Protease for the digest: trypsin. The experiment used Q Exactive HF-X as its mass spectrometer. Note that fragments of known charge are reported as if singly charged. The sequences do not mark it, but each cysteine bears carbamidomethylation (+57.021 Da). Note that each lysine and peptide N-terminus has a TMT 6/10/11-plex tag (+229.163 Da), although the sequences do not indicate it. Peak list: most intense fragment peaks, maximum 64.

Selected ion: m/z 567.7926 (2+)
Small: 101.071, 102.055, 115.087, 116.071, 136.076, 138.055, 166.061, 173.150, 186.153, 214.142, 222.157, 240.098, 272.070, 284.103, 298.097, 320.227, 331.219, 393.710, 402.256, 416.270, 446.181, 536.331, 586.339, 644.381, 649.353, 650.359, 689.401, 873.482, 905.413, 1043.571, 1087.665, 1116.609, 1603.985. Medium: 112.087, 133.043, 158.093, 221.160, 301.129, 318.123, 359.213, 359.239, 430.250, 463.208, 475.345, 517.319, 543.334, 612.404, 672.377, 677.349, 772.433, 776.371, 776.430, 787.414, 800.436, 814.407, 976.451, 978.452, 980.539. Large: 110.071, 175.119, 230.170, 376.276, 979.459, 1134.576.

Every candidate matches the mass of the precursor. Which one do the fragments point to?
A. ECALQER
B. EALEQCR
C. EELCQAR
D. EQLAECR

B fits best.

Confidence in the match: 95%
Assigned peaks:
- 101.071: Q immonium
- 102.055: E immonium
- 112.087: R-NH3 immonium
- 133.043: C(cam) immonium
- 158.093: y1-NH3
- 175.119: y1
- 230.170: tag ion
- 318.123: y2-NH3
- 331.219: a1
- 359.213: b1
- 402.256: a2
- 430.250: b2
- 446.181: y3-NH3
- 463.208: y3
- 543.334: b3
- 644.381: a4
- 672.377: b4
- 776.371: y6
- 800.436: b5
- 1134.576: precursor